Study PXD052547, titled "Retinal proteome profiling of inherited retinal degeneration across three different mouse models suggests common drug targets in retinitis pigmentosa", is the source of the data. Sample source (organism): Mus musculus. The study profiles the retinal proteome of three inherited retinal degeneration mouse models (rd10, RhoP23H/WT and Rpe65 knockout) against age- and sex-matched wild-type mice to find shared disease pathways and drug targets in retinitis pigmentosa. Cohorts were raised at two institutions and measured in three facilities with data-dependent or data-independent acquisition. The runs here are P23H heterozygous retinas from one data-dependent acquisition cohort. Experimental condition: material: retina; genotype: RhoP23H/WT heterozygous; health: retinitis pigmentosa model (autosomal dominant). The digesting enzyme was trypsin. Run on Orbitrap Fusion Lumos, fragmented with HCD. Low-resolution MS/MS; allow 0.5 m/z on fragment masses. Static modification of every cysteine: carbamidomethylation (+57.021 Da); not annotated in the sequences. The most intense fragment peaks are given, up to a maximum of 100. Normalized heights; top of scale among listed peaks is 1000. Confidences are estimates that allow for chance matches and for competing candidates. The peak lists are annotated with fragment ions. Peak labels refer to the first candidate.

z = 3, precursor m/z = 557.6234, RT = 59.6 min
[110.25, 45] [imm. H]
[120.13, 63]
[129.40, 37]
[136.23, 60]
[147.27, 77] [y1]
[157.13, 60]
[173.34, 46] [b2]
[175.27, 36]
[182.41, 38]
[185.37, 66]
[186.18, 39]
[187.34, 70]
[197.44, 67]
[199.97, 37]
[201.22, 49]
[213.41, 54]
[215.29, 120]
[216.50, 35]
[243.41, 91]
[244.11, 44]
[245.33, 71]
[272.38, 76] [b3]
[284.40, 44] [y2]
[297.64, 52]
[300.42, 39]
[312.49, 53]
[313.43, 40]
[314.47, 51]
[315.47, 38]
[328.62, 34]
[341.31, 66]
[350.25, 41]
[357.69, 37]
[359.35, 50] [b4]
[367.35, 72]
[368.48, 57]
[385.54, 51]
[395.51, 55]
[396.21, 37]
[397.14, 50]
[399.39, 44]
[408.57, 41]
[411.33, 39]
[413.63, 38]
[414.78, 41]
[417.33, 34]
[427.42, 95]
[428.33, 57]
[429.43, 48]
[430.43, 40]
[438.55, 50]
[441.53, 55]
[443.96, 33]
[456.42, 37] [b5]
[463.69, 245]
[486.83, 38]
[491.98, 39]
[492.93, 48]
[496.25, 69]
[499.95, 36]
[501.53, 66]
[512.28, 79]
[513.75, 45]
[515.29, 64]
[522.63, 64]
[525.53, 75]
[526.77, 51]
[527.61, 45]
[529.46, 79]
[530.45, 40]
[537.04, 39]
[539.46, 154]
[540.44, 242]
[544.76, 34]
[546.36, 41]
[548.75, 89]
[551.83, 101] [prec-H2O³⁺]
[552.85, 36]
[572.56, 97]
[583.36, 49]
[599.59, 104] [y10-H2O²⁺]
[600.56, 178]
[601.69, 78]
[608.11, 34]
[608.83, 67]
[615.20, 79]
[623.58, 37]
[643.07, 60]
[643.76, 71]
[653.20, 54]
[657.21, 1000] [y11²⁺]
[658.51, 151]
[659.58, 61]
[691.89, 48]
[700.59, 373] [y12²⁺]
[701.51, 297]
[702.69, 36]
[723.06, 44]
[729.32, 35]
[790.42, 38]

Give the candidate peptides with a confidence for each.
  GDVSPPEQAFFVLHK	0.99

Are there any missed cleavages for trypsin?
No site was missed.

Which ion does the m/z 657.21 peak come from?
m/z 657.21: y11²⁺, the last 11 residues (PPEQAFFVLHK), charge 2+.